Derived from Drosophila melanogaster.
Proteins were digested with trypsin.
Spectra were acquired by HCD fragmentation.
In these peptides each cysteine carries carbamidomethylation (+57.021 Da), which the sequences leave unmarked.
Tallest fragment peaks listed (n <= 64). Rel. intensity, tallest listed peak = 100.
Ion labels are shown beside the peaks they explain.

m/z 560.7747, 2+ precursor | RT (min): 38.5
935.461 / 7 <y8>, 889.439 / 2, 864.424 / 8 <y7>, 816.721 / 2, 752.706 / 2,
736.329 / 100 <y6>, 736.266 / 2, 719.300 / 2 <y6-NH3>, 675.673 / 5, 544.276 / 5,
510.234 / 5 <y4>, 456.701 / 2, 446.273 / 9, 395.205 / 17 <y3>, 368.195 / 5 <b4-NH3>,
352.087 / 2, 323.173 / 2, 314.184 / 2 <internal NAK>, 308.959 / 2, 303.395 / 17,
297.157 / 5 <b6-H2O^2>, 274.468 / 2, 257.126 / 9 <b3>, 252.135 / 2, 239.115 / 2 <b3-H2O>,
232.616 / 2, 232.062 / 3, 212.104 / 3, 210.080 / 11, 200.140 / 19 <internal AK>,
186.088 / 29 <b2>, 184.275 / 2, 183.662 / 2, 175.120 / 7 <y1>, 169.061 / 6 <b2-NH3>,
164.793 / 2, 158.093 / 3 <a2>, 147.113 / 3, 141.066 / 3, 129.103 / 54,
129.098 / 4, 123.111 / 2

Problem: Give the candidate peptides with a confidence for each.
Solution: ANAKPEDGYR (0.99)

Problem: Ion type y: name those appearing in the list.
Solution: y1, y3, y4, y6, y7 and y8.